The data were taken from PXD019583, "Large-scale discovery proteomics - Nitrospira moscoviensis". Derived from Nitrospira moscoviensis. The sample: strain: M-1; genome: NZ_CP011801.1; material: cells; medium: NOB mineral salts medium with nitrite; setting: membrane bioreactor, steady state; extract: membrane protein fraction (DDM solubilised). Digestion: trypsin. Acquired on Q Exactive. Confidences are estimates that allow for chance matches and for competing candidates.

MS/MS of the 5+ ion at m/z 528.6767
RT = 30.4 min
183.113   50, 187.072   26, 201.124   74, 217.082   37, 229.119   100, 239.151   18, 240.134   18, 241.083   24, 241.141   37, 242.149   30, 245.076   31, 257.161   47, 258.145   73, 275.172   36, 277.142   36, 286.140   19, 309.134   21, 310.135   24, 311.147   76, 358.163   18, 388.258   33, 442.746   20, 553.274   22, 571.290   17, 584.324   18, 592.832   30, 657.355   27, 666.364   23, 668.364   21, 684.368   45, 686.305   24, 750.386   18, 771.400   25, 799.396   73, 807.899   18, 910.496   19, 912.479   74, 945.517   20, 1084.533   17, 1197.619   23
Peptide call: LDEVDRAILDGEEEGFARVHIQK
Confidence: 99%
Mods: none
Formula: C114H183N33O39
Matched intensity: 61%
Protein: Putative Mercuric reductase (NITMOv2_1011, A0A0K2G917)
Position in protein: 417-439
Species: Nitrospira moscoviensis
Order not shown by the fragments: L1-D2, V4-A7, E14-H20, Q22-K23
Annotation:
229.119 b2
201.124 a2
912.479 b8
799.396 b7
258.145 y2-NH3
257.161 y2-H2O
217.082 int(DE-CO)
275.172 y2
388.258 y3
245.076 int(DE)
242.149 int(IQ)
592.832 y10²⁺
657.355 y11²⁺
187.072 int(GE)
771.400 a7
1197.619 b11
286.140 int(LDG)
807.899 y14²⁺
358.163 b3
584.324 y10-NH3²⁺
750.386 y13²⁺